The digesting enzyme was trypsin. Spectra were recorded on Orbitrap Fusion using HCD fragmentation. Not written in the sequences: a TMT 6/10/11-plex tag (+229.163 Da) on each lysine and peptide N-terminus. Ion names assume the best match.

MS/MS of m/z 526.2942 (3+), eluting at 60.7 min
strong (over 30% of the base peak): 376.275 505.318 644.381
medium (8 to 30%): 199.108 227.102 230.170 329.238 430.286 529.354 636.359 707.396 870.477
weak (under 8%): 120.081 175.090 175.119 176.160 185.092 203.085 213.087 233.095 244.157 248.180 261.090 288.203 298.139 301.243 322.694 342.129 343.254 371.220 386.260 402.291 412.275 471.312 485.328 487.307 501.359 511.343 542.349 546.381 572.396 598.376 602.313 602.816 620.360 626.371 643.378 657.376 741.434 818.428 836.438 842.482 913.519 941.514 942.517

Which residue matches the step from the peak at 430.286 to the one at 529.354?
The distance between the peaks is 99.068, which fits the residue mass of valine (V), 99.068.

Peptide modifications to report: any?
No.

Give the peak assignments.
376.275 y1 +K
505.318 y2 +E
636.359 y3 +M
707.396 y4 +A
836.438 y5 +E
329.238 b1 +V
430.286 b2 +T
529.354 b3 +V
644.381 b4 +D
741.434 b5 +P
870.477 b6 +E
941.514 b7 +A
487.307 y2-H2O
244.157 y2-H2O 2+
818.428 y5-H2O
412.275 b2-H2O
511.343 b3-H2O
626.371 b4-H2O
301.243 a1
402.291 a2
501.359 a3
842.482 a6
913.519 a7
175.090 AM-CO internal
185.092 DP-CO internal
199.108 PE-CO internal
203.085 AM internal
213.087 DP internal
227.102 PE internal
233.095 ME-CO internal
261.090 ME internal
298.139 PEA internal
342.129 DPE internal
230.170 whole tag
942.517 b7 M+1

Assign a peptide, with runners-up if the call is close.
* VTVDPEAMEK	very high

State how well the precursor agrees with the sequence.
The calculated value is m/z 526.2934, and the resulting error is +1.5 ppm.

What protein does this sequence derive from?
Vesicle-fusing ATPase 1 (comt, P46461), residues 463 to 472.

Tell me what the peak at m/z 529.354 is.
What appears at m/z 529.354 is b3, namely the first 3 residues (VTV), charge 1+.